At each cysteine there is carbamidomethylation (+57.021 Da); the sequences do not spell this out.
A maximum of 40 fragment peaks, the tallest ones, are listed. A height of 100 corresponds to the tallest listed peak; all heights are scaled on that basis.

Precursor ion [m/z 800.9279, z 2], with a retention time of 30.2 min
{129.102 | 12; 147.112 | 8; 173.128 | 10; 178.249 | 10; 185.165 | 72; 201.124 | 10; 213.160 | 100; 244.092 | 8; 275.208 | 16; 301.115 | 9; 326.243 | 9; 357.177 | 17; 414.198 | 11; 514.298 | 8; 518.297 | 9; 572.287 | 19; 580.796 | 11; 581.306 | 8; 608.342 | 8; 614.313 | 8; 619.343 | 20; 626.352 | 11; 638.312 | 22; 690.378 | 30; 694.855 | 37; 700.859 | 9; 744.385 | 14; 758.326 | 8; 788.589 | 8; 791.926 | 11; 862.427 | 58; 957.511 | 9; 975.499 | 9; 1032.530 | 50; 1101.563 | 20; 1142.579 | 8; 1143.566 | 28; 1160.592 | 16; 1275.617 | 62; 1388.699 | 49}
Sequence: IVIN(+0.98)QGLGDATQDKK
Match confidence: 0.99
Mods: deamidation on N4
Chemical formula: C68H117N19O25
Theoretical neutral mass: 1599.8468 Da
Mass error: -3.5 ppm
Share of listed intensity explained: 87%
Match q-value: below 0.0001
Residues the ladder does not order: G8-D9, Q12-D13
Peak identities:
| m/z | ion |
|---|---|
| 129.102 | y_1-H2O |
| 147.112 | y_1 |
| 185.165 | a_2 |
| 213.160 | b_2 |
| 244.092 | internal N(+0.98)Q |
| 275.208 | y_2 |
| 301.115 | internal N(+0.98)QG |
| 326.243 | b_3 |
| 357.177 | internal IN(+0.98)Q |
| 414.198 | internal IN(+0.98)QG |
| 518.297 | y_4 |
| 572.287 | y_11-NH3++ |
| 580.796 | y_11++ |
| 608.342 | b_6-H2O |
| 619.343 | y_5 |
| 626.352 | b_6 |
| 638.312 | y_12++ |
| 690.378 | y_6 |
| 694.855 | y_13++ |
| 744.385 | y_14++ |
| 791.926 | parent-H2O++ |
| 862.427 | y_8 |
| 975.499 | y_9 |
| 1032.530 | y_10 |
| 1142.579 | y_11-H2O |
| 1143.566 | y_11-NH3 |
| 1160.592 | y_11 |
| 1275.617 | y_12 |
| 1388.699 | y_13 |

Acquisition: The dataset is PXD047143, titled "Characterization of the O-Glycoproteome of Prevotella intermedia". The specimen is from Prevotella intermedia ATCC 25611 = DSM 20706. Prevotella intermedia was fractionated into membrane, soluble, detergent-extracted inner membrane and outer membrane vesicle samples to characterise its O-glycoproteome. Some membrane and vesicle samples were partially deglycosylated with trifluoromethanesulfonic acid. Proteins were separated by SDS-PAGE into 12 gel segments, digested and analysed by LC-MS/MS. Conditions of this sample: strain: ATCC 25611. Proteolysis: trypsin. The peptides were measured on Orbitrap Fusion Lumos.